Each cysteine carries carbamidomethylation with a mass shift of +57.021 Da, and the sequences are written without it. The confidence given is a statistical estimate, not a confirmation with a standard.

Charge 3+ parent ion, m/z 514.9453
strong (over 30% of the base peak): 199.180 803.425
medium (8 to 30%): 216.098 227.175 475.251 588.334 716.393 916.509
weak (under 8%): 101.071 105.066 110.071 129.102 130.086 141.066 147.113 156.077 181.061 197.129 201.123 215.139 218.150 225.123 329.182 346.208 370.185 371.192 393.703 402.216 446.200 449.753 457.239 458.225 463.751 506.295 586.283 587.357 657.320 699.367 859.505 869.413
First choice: ELGTDPASGKPMVIK
Probability correct: 0.60
Runners-up: nothing close
Peaks accounted for:
* 129.102 = y_1-H2O
* 130.086 = y_1-NH3
* 147.113 = y_1
* 215.139 = a_2
* 225.123 = b_2-H2O
* 587.357 = y_5
* 859.505 = y_8
Another precursor seems to contribute: LLSQLEQAK (2+), giving y_2 218.150, b_2 227.175, y_3 346.208, y_4 475.251, y_5 588.334, y_6 716.393, y_7 803.425, y_8 916.509

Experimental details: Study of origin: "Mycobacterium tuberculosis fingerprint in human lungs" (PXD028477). Species listed for the study: Homo sapiens and Mycobacterium tuberculosis H37Rv. The sample: material: exhaled breath condensate; extract: total protein, trypsin digest. The digesting enzyme was trypsin. Spectra were acquired on Q Exactive HF-X.